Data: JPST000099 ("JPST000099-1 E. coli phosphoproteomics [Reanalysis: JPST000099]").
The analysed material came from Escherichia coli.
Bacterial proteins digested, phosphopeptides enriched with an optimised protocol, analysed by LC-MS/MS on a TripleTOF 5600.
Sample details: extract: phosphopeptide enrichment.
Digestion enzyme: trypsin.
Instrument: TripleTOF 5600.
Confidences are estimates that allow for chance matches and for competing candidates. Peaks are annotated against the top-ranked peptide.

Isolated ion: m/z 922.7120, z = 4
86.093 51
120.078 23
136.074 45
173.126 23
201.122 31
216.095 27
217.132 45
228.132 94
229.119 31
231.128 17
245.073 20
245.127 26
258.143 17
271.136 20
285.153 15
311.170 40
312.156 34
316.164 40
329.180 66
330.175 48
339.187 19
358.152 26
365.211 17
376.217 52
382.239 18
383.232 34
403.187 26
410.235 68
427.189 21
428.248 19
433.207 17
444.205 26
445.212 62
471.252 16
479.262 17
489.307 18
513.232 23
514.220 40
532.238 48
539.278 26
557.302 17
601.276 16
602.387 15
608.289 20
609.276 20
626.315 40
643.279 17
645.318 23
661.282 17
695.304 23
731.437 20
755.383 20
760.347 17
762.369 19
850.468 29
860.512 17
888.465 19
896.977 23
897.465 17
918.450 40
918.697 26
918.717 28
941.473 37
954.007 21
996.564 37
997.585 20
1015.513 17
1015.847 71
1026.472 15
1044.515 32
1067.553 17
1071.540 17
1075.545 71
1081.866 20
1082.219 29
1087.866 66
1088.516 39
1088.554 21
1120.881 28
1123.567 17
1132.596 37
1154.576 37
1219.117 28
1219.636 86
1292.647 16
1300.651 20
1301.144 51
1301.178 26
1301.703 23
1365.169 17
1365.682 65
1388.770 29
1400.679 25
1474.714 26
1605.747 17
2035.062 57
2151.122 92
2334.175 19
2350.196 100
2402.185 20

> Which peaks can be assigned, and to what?
y3 at 376.217, y4 at 489.307, y5 at 602.387, y8 at 996.564, y11 at 1388.770, y14²⁺ at 896.977, y16 at 2035.062, y17²⁺ at 1075.545, y19 at 2350.196, y20²⁺ at 1219.117, y21²⁺ at 1300.651, y22²⁺ at 1365.169, y23²⁺ at 1400.679, y25³⁺ at 1015.513, y26³⁺ at 1044.515, b2 at 228.132, b3 at 329.180, b4 at 428.248, b5 at 557.302, b10 at 1088.516, y2-NH3 at 258.143, y14-NH3²⁺ at 888.465, y18-NH3²⁺ at 1123.567, b3-H2O at 311.170, b3-NH3 at 312.156, b4-H2O at 410.235, b5-H2O at 539.278, b6-H2O at 626.315, b9-H2O at 941.473, precursor-NH3⁴⁺ at 918.450, internal PFA at 316.164, internal PFAE at 445.212, internal PFAEYS at 695.304, imm. F at 120.078, imm. Y at 136.074, precursor-NH3⁴⁺ M+1 at 918.697, y21²⁺ M+1 at 1301.144

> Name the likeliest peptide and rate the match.
INTVESPFAEYSSLDELFQETYKHEQLITQK
Certainty: very high

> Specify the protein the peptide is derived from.
Bacterial non-heme ferritin (ftnA, P0A9A0), residues 70 to 100.